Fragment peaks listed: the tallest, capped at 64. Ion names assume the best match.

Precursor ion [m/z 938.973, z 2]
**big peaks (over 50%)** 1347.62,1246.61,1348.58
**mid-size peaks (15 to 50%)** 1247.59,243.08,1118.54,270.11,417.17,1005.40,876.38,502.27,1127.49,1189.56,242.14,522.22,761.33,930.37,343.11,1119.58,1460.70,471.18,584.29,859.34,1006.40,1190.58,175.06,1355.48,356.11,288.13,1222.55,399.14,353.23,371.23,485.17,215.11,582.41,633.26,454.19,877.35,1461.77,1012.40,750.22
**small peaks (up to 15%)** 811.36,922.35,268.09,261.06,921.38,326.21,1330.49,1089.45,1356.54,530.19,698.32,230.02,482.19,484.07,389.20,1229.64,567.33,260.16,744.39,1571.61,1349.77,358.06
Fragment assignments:
y4	502.27
y5 +M	633.26
y6 +Q	761.33
y7 +D	876.38
y8 +E	1005.40
y9 +L	1118.54
y10 +A	1189.56
y11 +G	1246.61
y12 +T	1347.62
y13 +I	1460.70
b2 +SS	175.06
b3 +I	288.13
b4 +Q(+0.98)	417.17
b5 +I	530.19
y2-H2O	242.14
y3-NH3	371.23
y4-NH3	485.17
y6-NH3	744.39
y7-NH3	859.34
b3-H2O	270.11
b4-H2O	399.14
a4	389.20
y2 or a3	260.16
y7 13C	877.35
y8 13C	1006.40
y9 13C	1119.58
y10 13C	1190.58
y11 13C	1247.59
y12 13C	1348.58
y13 13C	1461.77
Candidates, best first:
* SSIQ(+0.98)ITGALEDQMNQLK (confidence 99%)
Mods: deamidation on Q4 | Elemental formula: C78H133N21O30S | Matched intensity: 61% | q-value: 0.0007 | Protein: Alpha-actinin-2 (ACTN2, P35609) | Taxon: Homo sapiens | Order taken from the database: N14-K17

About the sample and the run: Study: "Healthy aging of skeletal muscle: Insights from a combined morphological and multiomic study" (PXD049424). The sample was taken from Homo sapiens. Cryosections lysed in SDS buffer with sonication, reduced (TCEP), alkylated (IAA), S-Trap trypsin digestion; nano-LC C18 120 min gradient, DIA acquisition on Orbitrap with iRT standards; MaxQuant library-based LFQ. Recorded for this sample: material: skeletal muscle biopsy; clinical group: healthy (no neuromuscular disorder); extract: whole tissue protein lysate, tryptic digest. Proteins were subjected to digestion with trypsin. Peptides were fragmented with HCD and the spectra were recorded on Orbitrap Fusion Lumos. The fragment scans are low resolution (about ±0.5 m/z).